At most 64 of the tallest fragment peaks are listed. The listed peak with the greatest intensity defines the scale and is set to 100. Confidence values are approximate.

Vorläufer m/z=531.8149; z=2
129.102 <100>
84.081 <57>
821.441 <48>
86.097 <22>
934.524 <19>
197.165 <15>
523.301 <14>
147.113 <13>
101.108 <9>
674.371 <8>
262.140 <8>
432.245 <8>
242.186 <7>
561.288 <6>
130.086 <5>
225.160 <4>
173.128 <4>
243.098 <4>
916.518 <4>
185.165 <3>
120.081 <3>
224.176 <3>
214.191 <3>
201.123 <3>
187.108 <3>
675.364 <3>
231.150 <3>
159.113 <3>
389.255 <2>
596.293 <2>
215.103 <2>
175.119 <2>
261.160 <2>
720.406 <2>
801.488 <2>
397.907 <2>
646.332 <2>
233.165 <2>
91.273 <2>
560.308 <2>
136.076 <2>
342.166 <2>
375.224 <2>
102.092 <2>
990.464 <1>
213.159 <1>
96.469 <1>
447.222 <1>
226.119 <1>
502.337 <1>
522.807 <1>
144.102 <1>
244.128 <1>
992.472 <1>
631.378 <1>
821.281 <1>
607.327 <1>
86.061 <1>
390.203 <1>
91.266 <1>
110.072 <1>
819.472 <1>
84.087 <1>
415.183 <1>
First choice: KIFLEGLDK, very high
Elemental formula: C50H83N11O14; Theoretical neutral mass: 1061.6121 Da; Precursor error: +3.0 ppm; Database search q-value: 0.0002; Measured neutral mass: 1061.615 Da; Stretches of unproven order: none
Peak labels: immonium K-17 = 84.08, immonium L/I = 86.10, a1 = 101.11, immonium F = 120.08, y1-18 = 129.10, y1-17 = 130.09, y1 = 147.11, a2 = 214.19, b2-18 = 224.18, b2-17 = 225.16, IF-28 internal = 233.17, b2 = 242.19, y2-18 = 244.13, IF internal = 261.16, y2 = 262.14, y3 = 375.22, b3 = 389.26, FLE internal = 390.20, EGLD internal = 415.18, y4 = 432.25, FLEG internal = 447.22, b4 = 502.34, prec-18^2+ = 522.81, prec-17^2+ = 523.30, y5 = 561.29, b5 = 631.38, y6 = 674.37, b7 = 801.49, y7 = 821.44, b8 = 916.52, y8 = 934.52

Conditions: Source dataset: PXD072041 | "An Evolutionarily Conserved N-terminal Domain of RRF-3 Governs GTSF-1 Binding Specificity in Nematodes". The study's record names Caenorhabditis briggsae and Pristionchus pacificus. Conditions of this sample: material: whole animals (gravid adults); genotype: wild type; treatment: IgG control (rabbit IgG); time: adult; extract: immunoprecipitation. Proteolysis was carried out with trypsin. Setup: Q Exactive Plus, HCD.